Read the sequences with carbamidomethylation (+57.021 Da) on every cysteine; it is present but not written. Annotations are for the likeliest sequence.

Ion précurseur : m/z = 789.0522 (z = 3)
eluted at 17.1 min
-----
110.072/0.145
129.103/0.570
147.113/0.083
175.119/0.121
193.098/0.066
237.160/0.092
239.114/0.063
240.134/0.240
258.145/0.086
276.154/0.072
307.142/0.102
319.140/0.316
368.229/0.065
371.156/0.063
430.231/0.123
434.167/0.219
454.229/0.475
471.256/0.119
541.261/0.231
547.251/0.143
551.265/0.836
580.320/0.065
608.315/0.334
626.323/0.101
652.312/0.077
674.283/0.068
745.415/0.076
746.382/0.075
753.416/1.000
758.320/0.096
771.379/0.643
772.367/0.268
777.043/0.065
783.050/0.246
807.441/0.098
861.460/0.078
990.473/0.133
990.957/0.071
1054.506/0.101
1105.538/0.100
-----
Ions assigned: y1-H2O 129.10, y1 147.11, b2-H2O 240.13, b2 258.15, y2 276.15, b3-H2O 368.23, b5-H2O 626.32, prec-H2O^3 783.05, y7 861.46, y16^2 990.47, y17^2 1054.51, y9 1105.54
Rank 1: EKKEEEKMEVDEAEKKEEK
Confidence: 0.90
Mods: none; Elemental formula: C98H165N25O40S; Precursor mass error: -0.8 ppm; Explained intensity: 24%; Cleavages seen: 6 of 18; Source protein: 26S proteasome non-ATPase regulatory subunit 1 (PSMD1, Q99460); Position in protein: 847-865; Order not shown by the fragments: E1-K2, E4-V10, D11-E12, A13-E17

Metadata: The origin of the sample is Homo sapiens. Recorded for this sample: material: liver tissue; method: LC-MS/MS, Q Exactive HF. The proteins underwent trypsin digestion. Fragmentation by HCD.